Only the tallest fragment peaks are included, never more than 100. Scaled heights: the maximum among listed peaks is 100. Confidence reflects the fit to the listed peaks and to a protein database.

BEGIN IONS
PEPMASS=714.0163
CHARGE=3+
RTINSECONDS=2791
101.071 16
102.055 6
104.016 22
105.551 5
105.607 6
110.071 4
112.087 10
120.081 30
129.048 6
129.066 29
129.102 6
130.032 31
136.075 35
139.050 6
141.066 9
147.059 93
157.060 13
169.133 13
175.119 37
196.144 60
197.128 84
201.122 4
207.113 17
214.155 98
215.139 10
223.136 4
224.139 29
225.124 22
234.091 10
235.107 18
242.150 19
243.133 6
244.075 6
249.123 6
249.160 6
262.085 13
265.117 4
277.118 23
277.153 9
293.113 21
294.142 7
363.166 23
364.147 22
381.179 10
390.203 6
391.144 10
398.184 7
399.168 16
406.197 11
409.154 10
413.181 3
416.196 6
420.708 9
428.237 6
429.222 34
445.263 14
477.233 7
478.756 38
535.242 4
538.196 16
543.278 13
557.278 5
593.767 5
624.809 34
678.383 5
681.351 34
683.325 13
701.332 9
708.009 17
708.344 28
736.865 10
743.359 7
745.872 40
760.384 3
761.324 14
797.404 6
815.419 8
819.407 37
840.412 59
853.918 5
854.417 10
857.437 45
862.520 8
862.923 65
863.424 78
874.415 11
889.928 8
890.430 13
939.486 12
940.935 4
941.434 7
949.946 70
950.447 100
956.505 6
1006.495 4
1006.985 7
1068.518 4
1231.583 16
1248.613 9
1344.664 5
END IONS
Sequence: QLC(pam)SFEIYEVPWENRR [90%]
Modified residues: propionamide on C3; Theoretical neutral mass: 2139.0208 Da; Matched intensity: 79%; Cleavages seen: 13 of 15; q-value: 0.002; From protein: Cystatin-SN (CST1, P01037); Position in protein: 116-131; Organism: Homo sapiens; Neutral mass: 2139.027 Da; Order not shown by the fragments: W12-E13, N14-R15
What each peak is: a1 (101.071) | E immonium (102.055) | R-NH3 immonium (112.087) | F immonium (120.081) | Y immonium (136.075) | int(VP-CO) (169.133) | y1 (175.119) | int(VP) (197.128) | int(SF-CO) (207.113) | a2 (214.155) | int(EI-CO) (215.139) | y3^2 (223.136) | b2-H2O (224.139) | b2-NH3 (225.124) | int(C(pam)S-CO) (234.091) | int(SF) (235.107) | b2 (242.150) | int(EI) (243.133) | int(C(pam)S-H2O) (244.075) | int(FE-CO) (249.123) | int(IY-CO) (249.160) | int(C(pam)S) (262.085) | int(YE-CO) (265.117) | int(FE) (277.118) | int(IY) (277.153) | int(YE) (293.113) | int(SFE) (364.147) | int(FEI) (390.203) | int(C(pam)SF-H2O) (391.144) | b3-H2O (398.184) | b3-NH3 (399.168) | int(EIY) (406.197) | int(C(pam)SF) (409.154) | int(PWE) (413.181) | b3 (416.196) | y6-NH3^2 (420.708) | y3-NH3 (428.237) | y6^2 (429.222) | y3 (445.263) | int(SFEI) (477.233) | y7^2 (478.756) | int(EIYE) (535.242) | int(C(pam)SFE) (538.196) | y8^2 (543.278) | y4-NH3 (557.278) | y9^2 (624.809) | y10^2 (681.351) | int(PWENR) (683.325) | p-H2O^3 (708.009) | p-NH3^3 (708.344) | y11-H2O^2 (736.865) | y5-NH3 (743.359) | y11^2 (745.872) | y5 (760.384) | b6-H2O (761.324) | y12^2 (819.407) | y6-NH3 (840.412) | y13-H2O^2 (853.918) | y13-NH3^2 (854.417) | y6 (857.437) | y13^2 (862.923) | y13^2 M+1 (863.424) | b7-H2O (874.415) | y7-NH3 (939.486) | y14-H2O^2 (940.935) | y14-NH3^2 (941.434) | y14^2 (949.946) | y14^2 M+1 (950.447) | y7 (956.505) | y15^2 (1006.495) | y8-NH3 (1068.518) | y9-NH3 (1231.583) | y9 (1248.613) | y10-NH3 (1344.664)

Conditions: Sample from Homo sapiens. Digestion enzyme: trypsin. Spectra from LTQ Orbitrap Velos, fragmentation method HCD.